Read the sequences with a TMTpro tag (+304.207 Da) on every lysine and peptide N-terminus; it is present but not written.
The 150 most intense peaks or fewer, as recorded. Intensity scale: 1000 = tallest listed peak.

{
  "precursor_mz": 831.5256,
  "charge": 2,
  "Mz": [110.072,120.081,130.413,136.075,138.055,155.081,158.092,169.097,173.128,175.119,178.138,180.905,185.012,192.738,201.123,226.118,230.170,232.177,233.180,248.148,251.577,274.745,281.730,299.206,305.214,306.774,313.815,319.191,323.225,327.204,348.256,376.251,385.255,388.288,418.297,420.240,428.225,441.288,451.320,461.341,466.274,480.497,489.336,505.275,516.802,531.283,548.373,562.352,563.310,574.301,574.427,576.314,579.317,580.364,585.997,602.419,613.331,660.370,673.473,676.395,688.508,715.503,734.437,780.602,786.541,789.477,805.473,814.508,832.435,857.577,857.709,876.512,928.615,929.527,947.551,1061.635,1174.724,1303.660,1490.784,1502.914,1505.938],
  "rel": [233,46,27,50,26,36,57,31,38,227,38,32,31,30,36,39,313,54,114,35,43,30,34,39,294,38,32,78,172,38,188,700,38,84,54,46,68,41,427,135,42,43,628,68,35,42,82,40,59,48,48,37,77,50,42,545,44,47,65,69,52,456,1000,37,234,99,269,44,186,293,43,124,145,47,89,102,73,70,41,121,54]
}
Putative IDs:
- AIILAAAPGEK (0.99)
Chemical formula: C64[13C]14H134N14[15N]4O20; Monoisotopic mass: 1661.0373 Da; Precursor mass error: -0.4 ppm; Intensity explained: 60%; Bonds covered: 9 of 10; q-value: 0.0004; Species: Mus musculus; Measured neutral mass: 1661.037 Da; Stretches of unproven order: P8-G9
Assignments: 734.437 (y4) | 376.251 (b1) | 489.336 (b2) | 602.419 (b3) | 715.503 (b4) | 451.320 (y1) | 305.214 (whole tag) | 857.577 (b6) | 805.473 (y5) | 786.541 (b5) | 348.256 (a1) | 928.615 (b7) | 461.341 (a2) | 876.512 (y6) | 947.551 (y7) | 580.364 (y2) | 574.427 (a3) | 562.352 (y2-H2O) | 226.118 (internal-APG) | 327.204 (internal-LAAA) | 155.081 (internal-PG) | 169.097 (internal-AP)

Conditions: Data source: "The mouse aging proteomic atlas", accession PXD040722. The sample was prepared from Mus musculus. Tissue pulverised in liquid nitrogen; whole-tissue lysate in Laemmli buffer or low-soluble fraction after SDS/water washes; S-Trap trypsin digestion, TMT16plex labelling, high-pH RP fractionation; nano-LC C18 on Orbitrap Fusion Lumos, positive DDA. Sample details: strain: C57BL/6J; genotype: wild type; mixed in run: ages 6, 15, 24 and 30 months. The protease used was trypsin. The measurements were made on Orbitrap Fusion Lumos.